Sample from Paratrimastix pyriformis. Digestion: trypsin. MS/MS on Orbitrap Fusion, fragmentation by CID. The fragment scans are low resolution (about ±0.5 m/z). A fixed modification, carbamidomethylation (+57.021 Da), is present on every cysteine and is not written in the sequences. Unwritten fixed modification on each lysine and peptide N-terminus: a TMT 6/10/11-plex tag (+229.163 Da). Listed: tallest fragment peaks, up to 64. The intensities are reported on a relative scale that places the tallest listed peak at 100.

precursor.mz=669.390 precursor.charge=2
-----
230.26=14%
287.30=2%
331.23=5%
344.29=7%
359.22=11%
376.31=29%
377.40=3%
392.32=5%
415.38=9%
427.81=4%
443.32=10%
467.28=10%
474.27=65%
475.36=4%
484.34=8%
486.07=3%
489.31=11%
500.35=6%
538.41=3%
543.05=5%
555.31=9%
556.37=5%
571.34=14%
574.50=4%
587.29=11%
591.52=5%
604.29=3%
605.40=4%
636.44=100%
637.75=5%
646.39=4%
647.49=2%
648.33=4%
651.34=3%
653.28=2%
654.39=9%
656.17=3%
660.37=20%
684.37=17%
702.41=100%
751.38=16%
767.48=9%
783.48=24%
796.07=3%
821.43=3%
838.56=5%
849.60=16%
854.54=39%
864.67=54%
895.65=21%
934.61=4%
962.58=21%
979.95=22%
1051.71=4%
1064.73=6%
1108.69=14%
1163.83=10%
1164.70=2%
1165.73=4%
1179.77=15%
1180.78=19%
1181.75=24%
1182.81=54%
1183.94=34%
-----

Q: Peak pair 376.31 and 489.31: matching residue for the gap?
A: The gap equals 113.00 and corresponds to leucine or isoleucine (L/I), which has a residue mass of 113.08.

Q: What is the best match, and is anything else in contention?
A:
  EDLDFLK	high

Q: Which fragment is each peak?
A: 331.23 = a1, 359.22 = b1, 376.31 = y1, 377.40 = y1 13C, 474.27 = b2, 475.36 = b2 13C, 489.31 = y2, 587.29 = b3, 636.44 = y3, 660.37 = parent-H2O++, 684.37 = b4-H2O, 702.41 = b4, 751.38 = y4, 821.43 = a5, 849.60 = b5, 864.67 = y5, 934.61 = a6, 962.58 = b6

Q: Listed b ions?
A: b1, b2, b3, b4, b5 and b6.

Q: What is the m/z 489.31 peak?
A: The annotation at m/z 489.31 is y2, which stands for the last 2 residues (LK), charge 1+.

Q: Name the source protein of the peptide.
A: Prefoldin subunit 3 (PAPYR_6203, A0ABQ8UH28), residues 158 to 164.